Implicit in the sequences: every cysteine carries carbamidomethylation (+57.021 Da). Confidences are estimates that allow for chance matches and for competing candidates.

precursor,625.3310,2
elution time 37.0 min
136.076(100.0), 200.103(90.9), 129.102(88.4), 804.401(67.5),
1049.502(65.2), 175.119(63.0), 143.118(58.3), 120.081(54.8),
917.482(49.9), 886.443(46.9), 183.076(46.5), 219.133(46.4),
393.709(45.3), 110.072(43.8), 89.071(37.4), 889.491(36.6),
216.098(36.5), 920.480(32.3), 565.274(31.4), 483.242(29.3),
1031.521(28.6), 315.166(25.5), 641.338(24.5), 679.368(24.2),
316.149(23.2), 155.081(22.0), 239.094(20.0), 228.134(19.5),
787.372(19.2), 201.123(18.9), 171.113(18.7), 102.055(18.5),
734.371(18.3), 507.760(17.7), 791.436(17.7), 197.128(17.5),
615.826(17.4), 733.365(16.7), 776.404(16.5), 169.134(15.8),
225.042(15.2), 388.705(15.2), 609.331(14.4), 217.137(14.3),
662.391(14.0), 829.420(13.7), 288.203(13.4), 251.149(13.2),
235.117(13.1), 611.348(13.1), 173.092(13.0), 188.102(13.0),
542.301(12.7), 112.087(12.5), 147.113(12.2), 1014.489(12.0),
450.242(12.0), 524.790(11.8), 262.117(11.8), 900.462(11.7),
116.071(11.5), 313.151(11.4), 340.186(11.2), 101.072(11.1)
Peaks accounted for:
a1: 101.072
immonium R-NH3: 112.087
immonium Y: 136.076
y2-H2O: 201.123
y2: 219.133
y3-H2O: 315.166
y3-NH3: 316.149
b7-H2O²⁺: 450.242
b8-NH3²⁺: 507.760
y5: 609.331
b5: 641.338
a6: 776.404
b6-NH3: 787.372
b6: 804.401
a7: 889.491
b7-NH3: 900.462
b7: 917.482
b8-NH3: 1014.489
b8: 1031.521
Peptide candidates: {"QLRDQYLNTV": 0.90}
Mods: none; Formula: C54H88N16O18; Precursor mass error: +1.0 ppm; Bonds covered: 4 of 9; Protein: Acyl-CoA ligase (FRAAL5525, Q0REF2); Position in protein: 527-536; Taxon: Frankia alni

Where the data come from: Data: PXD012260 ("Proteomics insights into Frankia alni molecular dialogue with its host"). Taxon: Frankia alni ACN14a. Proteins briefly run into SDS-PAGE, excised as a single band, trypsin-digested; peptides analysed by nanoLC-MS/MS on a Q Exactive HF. Sample conditions: strain: ACN14a. Protease for the digest: trypsin.